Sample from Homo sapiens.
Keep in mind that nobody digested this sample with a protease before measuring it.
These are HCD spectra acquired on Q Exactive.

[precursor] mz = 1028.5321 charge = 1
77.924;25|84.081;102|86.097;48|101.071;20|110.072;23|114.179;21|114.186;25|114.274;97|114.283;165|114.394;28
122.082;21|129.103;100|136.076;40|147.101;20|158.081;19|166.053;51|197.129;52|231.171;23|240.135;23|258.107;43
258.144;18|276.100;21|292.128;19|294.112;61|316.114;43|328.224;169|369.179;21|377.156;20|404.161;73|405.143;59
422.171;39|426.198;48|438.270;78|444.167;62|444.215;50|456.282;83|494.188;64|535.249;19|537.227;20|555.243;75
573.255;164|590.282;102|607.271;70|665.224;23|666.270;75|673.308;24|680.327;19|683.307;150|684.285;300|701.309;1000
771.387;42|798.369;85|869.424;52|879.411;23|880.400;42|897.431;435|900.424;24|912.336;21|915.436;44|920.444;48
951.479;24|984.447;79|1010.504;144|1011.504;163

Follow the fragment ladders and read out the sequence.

The 1+ precursor ion, m/z 1028.5321, has neutral mass 1027.525 Da.

y series read C-terminus first; origin at water plus a proton (19.018):
y2 231.171: +212.153 = a gap that could be L/I + V
y3 328.224: +97.053 = P
y4 456.282: +128.058 = Q
y 771.387: +315.105 = a gap that could be E + W
y 900.424: +129.037 = E
Intact peptide (MH+) less the final y ion: 128.11 = K

The b series is read from the N-terminus and starts from a proton (1.007):
b2 258.144: +257.137 = a gap that could be E + K, or R + T
b 444.215: +186.071 = a gap that could be W, or A + D, or E + G
b 573.255: +129.040 = E
b 701.309: +128.054 = Q
b 798.369: +97.060 = P
b 897.431: +99.062 = V
Mass difference, last b ion to MH+ minus H2O: 113.09 = L/I

Together the steps give KE[gap 186.071]EQPVL, with each open stretch written as its mass. L stands for leucine or isoleucine, which have the same mass.

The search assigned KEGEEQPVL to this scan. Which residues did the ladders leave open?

GE accounts for the 186.071 gap (calc. 186.064).
Total: 1027.519 Da calculated, 1027.525 Da from the precursor.

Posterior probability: 0.90
Matched peaks:
- 84.081: imm. K-NH3
- 86.097: imm. L/I
- 101.071: imm. Q
- 197.129: int(PV)
- 231.171: y2
- 258.107: int(EQ)
- 258.144: b2
- 316.114: int(EGE)
- 328.224: y3
- 426.198: b4-H2O
- 438.270: y4-H2O
- 444.215: b4
- 456.282: y4
- 555.243: b5-H2O
- 573.255: b5
- 683.307: b6-H2O
- 684.285: b6-NH3
- 701.309: b6
- 771.387: y7
- 798.369: b7
- 879.411: b8-H2O
- 880.400: b8-NH3
- 897.431: b8
- 900.424: y8
- 1010.504: prec-H2O
- 1011.504: prec-NH3